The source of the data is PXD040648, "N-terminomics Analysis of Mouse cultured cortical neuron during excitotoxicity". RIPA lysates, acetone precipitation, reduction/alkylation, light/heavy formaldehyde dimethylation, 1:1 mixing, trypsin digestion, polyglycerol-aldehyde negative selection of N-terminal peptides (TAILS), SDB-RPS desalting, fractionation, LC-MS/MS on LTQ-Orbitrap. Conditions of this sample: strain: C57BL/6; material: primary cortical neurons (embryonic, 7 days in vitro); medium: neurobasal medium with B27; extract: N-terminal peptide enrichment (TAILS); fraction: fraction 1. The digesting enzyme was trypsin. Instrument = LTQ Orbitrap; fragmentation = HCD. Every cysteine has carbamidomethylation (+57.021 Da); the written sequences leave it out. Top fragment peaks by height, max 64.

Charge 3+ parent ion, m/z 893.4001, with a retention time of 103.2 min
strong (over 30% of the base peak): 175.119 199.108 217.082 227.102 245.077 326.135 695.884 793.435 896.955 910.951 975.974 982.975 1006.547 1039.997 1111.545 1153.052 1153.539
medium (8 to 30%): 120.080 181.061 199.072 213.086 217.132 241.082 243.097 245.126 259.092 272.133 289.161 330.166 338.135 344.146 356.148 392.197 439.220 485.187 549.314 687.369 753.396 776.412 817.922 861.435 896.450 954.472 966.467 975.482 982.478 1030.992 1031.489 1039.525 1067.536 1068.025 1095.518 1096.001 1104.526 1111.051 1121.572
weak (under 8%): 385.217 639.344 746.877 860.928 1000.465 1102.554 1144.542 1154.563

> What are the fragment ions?
120.080 is imm. F; 175.119 is y1; 199.108 is internal EP-CO; 217.082 is a2; 217.132 is internal PF-CO; 227.102 is internal EP; 241.082 is internal EE-H2O; 245.077 is b2; 245.126 is internal PF; 259.092 is internal EE; 272.133 is y2-NH3; 289.161 is y2; 338.135 is internal EEP-H2O; 356.148 is internal EEP; 385.217 is y3-NH3; 392.197 is internal PFF; 485.187 is internal EEPE; 549.314 is y4; 639.344 is y11++; 687.369 is y12-NH3++; 695.884 is y12++; 753.396 is y13++; 776.412 is y6-NH3; 793.435 is y6; 817.922 is y14++; 910.951 is y16++; 966.467 is y17-H2O++; 975.482 is y17++; 1006.547 is y9; 1030.992 is y18-H2O++; 1031.489 is y18-NH3++; 1039.997 is y18++; 1095.518 is y19-H2O++; 1096.001 is y19-NH3++; 1104.526 is y19++; 1121.572 is y10; 1144.542 is y20-NH3++; 1153.052 is y20++

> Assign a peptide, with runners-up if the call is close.
DEEPEEEGEEDLRDGGVPFFINR (prob. 0.99)